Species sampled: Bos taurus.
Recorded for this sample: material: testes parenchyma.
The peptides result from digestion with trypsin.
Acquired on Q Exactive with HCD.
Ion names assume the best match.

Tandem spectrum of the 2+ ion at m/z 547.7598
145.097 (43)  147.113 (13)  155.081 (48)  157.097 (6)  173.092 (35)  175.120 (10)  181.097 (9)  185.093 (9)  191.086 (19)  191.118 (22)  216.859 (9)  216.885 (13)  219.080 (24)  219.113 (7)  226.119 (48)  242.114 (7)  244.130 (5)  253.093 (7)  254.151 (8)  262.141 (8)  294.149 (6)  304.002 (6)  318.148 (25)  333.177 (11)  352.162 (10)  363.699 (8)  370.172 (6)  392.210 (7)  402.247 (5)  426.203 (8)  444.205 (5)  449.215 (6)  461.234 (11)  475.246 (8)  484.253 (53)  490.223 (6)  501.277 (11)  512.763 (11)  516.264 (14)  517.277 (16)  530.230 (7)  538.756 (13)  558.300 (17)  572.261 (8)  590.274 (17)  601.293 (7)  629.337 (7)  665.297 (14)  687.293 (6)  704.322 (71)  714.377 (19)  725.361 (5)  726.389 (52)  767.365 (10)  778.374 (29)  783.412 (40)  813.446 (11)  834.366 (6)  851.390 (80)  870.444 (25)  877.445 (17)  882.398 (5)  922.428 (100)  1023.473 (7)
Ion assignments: 147.113 -> y1, 262.141 -> y2, 333.177 -> y3, 461.234 -> y4, 590.274 -> y5, 704.322 -> y6, 851.390 -> y7, 426.203 -> y7^2, 922.428 -> y8, 1023.473 -> y9, 173.092 -> b2, 244.130 -> b3, 444.205 -> y4-NH3, 687.293 -> y6-NH3, 834.366 -> y7-NH3, 155.081 -> b2-H2O, 226.119 -> b3-H2O, 145.097 -> a2, 538.756 -> precursor-H2O^2, 191.118 -> internal-AF-CO, 219.113 -> internal-AF
Suggested sequence: ATAFNEQADK
Confidence: almost certain
Elemental formula: C46H71N13O18; Precursor mass error: +1.0 ppm; Explained intensity: 49%; Bonds covered: 9 of 9; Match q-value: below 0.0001
Likely co-fragmented peptide: M[+15.9949]AVLNEQM[+15.9949]K (2+, m/z 548.26): 219.080 -> b2, 294.149 -> y2, 318.148 -> b3, 665.297 -> y5, 778.374 -> y6, 877.445 -> y7